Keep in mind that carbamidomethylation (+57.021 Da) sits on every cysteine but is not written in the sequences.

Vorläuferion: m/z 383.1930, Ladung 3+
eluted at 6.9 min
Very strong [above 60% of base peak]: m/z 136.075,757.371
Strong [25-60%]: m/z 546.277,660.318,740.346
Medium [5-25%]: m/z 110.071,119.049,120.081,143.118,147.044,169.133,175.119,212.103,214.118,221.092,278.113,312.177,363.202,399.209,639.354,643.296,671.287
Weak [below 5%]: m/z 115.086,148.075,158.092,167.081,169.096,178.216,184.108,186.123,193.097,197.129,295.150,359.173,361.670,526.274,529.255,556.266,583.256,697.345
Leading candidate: YGGIPNFSHR
Assignment confidence: very strong, 99%
Formula: C52H74N16O14; Theoretical neutral mass: 1146.5570 Da; Mass error: +0.1 ppm; Explained intensity: 79%; Cleavages seen: 8 of 9; Neutral mass: 1146.557 Da
Marked peaks:
110.071 imm H
120.081 imm F
136.075 imm Y
158.092 y1-17
175.119 y1
184.108 PN-28 internal
193.097 a2
212.103 PN internal
221.092 b2
278.113 b3
295.150 y2-17
312.177 y2
359.173 PNF internal
399.209 y3
529.255 y4-17
546.277 y4
643.296 y5-17
660.318 y5
740.346 y6-17
757.371 y6

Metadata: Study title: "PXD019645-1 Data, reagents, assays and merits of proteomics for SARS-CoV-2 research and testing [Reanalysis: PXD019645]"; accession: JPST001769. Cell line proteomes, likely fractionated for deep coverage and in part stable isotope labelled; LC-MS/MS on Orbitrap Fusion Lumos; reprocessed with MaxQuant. The peptides come from proteins digested with trypsin. Instrument of acquisition: Orbitrap Fusion Lumos.